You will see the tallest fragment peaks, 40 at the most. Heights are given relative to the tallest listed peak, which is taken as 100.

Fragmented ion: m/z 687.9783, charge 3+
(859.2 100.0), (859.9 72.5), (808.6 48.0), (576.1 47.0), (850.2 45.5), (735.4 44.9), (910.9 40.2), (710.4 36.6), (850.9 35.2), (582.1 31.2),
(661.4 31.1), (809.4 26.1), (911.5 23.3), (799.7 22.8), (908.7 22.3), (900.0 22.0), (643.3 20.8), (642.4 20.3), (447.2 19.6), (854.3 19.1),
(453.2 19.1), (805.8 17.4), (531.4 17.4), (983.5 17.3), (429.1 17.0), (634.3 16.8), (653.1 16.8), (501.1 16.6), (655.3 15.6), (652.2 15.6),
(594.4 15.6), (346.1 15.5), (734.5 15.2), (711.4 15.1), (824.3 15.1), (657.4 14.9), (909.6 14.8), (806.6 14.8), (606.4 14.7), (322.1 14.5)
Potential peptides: {"(+27.99)-M(+15.99)AVTFVGNNTC(+57.02)IQEMFR": "strong, 90%"}
Chemical formula: C87H136N24O28S3
Calculated mass: 2060.9118 Da
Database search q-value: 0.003
Order not fixed by the main ion series: M1-A2, V6-T10, C11-I12, F16-R17
Assigned peaks:
322.1	y2
346.1	b3
429.1	b4-H2O
447.2	b4
453.2	y3
531.4	b10-H2O²⁺
576.1	b5-H2O
582.1	y4
594.4	b5
710.4	y5
711.4	y5 iso1
805.8	b14²⁺
808.6	y13²⁺
859.2	y14²⁺
908.7	y15²⁺
983.5	y7

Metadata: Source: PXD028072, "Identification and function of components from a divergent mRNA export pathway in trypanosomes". The sample was prepared from Trypanosoma cruzi Dm28c. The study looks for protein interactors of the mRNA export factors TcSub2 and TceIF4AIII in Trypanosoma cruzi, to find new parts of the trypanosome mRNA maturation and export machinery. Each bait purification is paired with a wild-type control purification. Sample details: strain: Dm28c; genotype: wild type. For digestion, trypsin was used. The spectra were recorded on LTQ Orbitrap XL ETD. Low-resolution MS/MS; allow 0.5 m/z on fragment masses.